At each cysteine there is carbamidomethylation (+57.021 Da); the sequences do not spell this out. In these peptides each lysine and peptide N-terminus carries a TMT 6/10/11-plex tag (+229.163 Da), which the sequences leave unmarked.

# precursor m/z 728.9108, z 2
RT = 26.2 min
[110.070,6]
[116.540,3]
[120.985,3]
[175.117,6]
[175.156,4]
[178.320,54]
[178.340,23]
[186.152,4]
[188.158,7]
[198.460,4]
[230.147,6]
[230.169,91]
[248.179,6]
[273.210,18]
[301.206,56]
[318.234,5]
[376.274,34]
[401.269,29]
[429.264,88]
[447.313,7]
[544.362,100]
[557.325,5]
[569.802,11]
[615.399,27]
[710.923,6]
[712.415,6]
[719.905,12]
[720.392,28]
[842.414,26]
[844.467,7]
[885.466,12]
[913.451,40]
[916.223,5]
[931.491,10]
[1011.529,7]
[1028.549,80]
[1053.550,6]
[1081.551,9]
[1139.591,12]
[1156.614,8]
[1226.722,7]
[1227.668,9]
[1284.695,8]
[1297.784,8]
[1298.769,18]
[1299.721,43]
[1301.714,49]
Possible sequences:
1. AQPSDNAPAK 99%
Modified residues: only the fixed ones
Chemical formula: C57[13C]8H107N15[15N]2O20
Mass error: -1.2 ppm
Bonds covered: 8 of 9
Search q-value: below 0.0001
Protein match: Myc box-dependent-interacting protein 1 (BIN1, O00499)
Taxon: Homo sapiens
Explained peaks: 230.17 is whole tag, 273.21 is a1, 301.21 is b1, 376.27 is y1, 401.27 is a2, 429.26 is b2, 447.31 is y2, 544.36 is y3, 569.80 is y9-H2O++, 615.40 is y4, 712.42 is y5-NH3, 719.91 is precursor-H2O++, 720.39 is precursor-NH3++, 842.41 is b6, 844.47 is y6, 913.45 is b7, 931.49 is y7, 1011.53 is y8-NH3, 1028.55 is y8, 1139.59 is y9-NH3, 1156.61 is y9

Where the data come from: Origin (species): Homo sapiens. Experimental condition: material: cultured cells. The digestion used trypsin. Run on Orbitrap Fusion Lumos, fragmented with HCD.